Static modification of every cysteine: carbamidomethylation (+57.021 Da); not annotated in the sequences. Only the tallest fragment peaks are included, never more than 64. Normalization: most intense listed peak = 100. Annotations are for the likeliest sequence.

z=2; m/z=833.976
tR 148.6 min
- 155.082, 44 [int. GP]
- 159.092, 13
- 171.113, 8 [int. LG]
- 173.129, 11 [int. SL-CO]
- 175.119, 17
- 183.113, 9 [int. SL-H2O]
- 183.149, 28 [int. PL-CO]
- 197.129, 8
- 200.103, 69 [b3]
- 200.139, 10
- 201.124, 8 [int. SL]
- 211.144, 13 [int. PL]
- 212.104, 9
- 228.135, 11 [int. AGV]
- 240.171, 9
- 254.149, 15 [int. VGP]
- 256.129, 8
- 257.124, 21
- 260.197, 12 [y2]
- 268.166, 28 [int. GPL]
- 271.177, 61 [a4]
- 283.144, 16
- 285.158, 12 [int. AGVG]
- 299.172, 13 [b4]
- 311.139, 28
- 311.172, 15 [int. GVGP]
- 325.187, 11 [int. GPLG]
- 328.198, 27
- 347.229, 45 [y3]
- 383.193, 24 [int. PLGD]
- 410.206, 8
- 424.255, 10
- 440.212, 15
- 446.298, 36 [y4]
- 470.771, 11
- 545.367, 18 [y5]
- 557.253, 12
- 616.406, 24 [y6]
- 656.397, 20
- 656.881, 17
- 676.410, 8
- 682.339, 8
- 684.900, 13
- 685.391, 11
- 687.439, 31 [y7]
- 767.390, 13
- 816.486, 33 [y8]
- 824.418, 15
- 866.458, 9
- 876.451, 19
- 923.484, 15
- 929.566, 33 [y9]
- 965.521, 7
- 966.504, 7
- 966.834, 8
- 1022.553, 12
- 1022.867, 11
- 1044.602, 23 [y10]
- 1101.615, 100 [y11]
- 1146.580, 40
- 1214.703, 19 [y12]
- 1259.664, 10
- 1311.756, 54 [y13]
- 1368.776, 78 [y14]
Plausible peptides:
1) AAGVGPLGDLEAAVVSLK (prob. 99%)
Modified residues: none
Formula: C74H127N19O24
Intensity explained: 66%
Cleavages seen: 14 of 17
Source protein: GS catalytic domain-containing protein (GLNN, B8CGK1)
Precursor neutral mass: 1665.937 Da
Residues the ladder does not order: A1-G3, L17-K18

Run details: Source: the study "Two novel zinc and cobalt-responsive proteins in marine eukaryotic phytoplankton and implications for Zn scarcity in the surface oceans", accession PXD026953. Recorded for this sample: organism: Thalassiosira pseudonana; strain: CCMP1335; material: whole cells; treatment: cobalt added (no zinc); time: log phase; medium: EDTA-buffered trace metal seawater medium. Proteins were digested with trypsin. The experiment used Q Exactive as its mass spectrometer.